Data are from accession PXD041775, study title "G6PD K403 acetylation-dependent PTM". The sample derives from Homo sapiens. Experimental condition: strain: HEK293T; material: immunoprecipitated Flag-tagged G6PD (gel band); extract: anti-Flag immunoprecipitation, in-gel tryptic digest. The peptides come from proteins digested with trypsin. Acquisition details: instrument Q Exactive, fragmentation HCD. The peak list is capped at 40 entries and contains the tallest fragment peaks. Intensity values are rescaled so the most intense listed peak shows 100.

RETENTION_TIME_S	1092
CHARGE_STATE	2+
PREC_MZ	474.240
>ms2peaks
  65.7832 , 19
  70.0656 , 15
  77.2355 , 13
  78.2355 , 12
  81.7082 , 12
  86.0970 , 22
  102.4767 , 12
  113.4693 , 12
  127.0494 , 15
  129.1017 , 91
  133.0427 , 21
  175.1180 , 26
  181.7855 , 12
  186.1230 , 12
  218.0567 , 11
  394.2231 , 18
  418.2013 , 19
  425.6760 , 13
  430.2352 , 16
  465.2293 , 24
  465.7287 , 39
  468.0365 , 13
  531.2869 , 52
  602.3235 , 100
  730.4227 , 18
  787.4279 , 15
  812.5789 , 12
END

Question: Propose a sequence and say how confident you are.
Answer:
- C(cam)GKALNER 99%

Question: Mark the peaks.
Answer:
86.0970  imm. L/I
133.0427  a1
175.1180  y1
186.1230  int. GK
218.0567  b2
394.2231  y7(2+)
418.2013  y3
465.2293  precursor-H2O(2+)
465.7287  precursor-NH3(2+)
531.2869  y4
602.3235  y5
730.4227  y6
787.4279  y7